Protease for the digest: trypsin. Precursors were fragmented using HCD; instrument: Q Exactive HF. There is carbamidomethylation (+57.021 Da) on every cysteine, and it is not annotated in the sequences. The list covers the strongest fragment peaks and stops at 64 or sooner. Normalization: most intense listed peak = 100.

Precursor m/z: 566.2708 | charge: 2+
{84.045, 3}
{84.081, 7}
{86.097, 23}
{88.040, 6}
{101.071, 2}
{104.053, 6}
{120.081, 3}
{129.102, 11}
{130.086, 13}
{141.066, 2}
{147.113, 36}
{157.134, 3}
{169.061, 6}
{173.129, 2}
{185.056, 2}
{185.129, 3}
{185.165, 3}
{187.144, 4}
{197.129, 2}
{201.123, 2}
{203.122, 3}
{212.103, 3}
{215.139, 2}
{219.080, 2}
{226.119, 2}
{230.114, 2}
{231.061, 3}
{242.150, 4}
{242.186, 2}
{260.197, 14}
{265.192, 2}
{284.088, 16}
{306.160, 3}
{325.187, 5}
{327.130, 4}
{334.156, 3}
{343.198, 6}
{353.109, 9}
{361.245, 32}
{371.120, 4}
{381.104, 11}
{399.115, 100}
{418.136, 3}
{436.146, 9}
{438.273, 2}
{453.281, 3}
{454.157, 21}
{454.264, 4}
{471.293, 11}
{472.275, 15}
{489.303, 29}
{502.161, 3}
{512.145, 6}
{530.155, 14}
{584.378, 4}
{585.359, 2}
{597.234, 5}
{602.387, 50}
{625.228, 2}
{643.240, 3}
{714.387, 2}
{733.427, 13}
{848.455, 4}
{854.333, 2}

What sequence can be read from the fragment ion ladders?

A neutral mass of 1130.527 Da follows from the precursor at m/z 566.2708 with charge 2+.

For the y series, read from the C-terminus and start from water plus a proton (19.018):
y1 147.113: +128.095 = K
y2 260.197: +113.084 = L/I
y3 361.245: +101.048 = T
y4 489.303: +128.058 = Q
y5 602.387: +113.084 = L/I
y6 733.427: +131.040 = M
y7 848.455: +115.028 = D
Between the last y ion and the whole peptide (MH+): 283.08 = an unresolved gap

b series, read from the N-terminus, beginning at a proton (1.007):
b? 169.061: +168.054 = an unresolved gap
b? 284.088: +115.027 = D
b? 399.115: +115.027 = D
b? 530.155: +131.040 = M
b? 643.240: +113.085 = L/I

That gives <168.054>DDMLQTLK; these steps do not settle the rest. Read L as L or I.

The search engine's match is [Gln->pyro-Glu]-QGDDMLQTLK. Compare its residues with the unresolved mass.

[Gln->pyro-Glu]-QG accounts for the 168.054 gap (calc. 168.053).
The peptide's calculated mass is 1130.528 Da.

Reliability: 0.99
Explained peaks:
y1	147.113
y2	260.197
y3	361.245
y4	489.303
y5	602.387
y6	733.427
y7	848.455
b2	169.061
b3	284.088
b4	399.115
b5	530.155
b6	643.240
y1-H2O	129.102
y1-NH3	130.086
y2-H2O	242.186
y4-H2O	471.293
y4-NH3	472.275
y5-H2O	584.378
y5-NH3	585.359
b4-H2O	381.104
b5-H2O	512.145
b6-H2O	625.228
b8-H2O	854.333
a1	84.045
a2	141.066
a4	371.120
a5	502.161
TL-CO internal	187.144
TL-H2O internal	197.129
QT-H2O internal	212.103
TL internal	215.139
QT internal	230.114
DD internal	231.061
LQ internal	242.150
LQT-H2O internal	325.187
LQT internal	343.198
imm K-NH3	84.081
imm L/I	86.097
imm D	88.040
imm Q	101.071
imm M	104.053